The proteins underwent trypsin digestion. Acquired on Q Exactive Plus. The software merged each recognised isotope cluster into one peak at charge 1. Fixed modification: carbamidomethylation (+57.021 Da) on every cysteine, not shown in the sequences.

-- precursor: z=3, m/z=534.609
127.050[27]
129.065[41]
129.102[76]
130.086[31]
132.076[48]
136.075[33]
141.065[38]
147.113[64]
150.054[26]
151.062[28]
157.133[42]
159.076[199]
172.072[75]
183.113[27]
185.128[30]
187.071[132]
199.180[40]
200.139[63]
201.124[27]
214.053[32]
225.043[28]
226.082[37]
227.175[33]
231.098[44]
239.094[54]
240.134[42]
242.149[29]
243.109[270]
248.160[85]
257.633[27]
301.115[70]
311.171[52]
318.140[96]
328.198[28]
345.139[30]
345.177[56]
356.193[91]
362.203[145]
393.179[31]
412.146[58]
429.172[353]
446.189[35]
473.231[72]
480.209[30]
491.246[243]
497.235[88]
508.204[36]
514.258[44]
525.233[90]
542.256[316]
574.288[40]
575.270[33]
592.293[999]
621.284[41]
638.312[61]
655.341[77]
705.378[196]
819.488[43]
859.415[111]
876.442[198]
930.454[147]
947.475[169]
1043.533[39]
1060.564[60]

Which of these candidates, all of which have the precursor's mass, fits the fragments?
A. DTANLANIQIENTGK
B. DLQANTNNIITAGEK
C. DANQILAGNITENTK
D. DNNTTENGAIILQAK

Answer: C (DANQILAGNITENTK).

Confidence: confident, 99%
Peak annotations: 147.11 is y1 | 248.16 is y2 | 362.20 is y3 | 491.25 is y4 | 592.29 is y5 | 705.38 is y6 | 876.44 is y8 | 947.48 is y9 | 1060.56 is y10 | 187.07 is b2 | 301.12 is b3 | 429.17 is b4 | 542.26 is b5 | 655.34 is b6 | 129.10 is y1-H2O | 130.09 is y1-NH3 | 345.18 is y3-NH3 | 473.23 is y4-H2O | 574.29 is y5-H2O | 575.27 is y5-NH3 | 859.42 is y8-NH3 | 930.45 is y9-NH3 | 1043.53 is y10-NH3 | 412.15 is b4-NH3 | 525.23 is b5-NH3 | 638.31 is b6-NH3 | 159.08 is a2 | 514.26 is a5 | 129.07 is int AG | 157.13 is int LA-CO | 172.07 is int GN | 185.13 is int LA | 199.18 is int IL-CO | 227.18 is int IL | 231.10 is int TE | 242.15 is int QI | 243.11 is int NQ | 345.14 is int TEN | 356.19 is int NQI | 446.19 is int TENT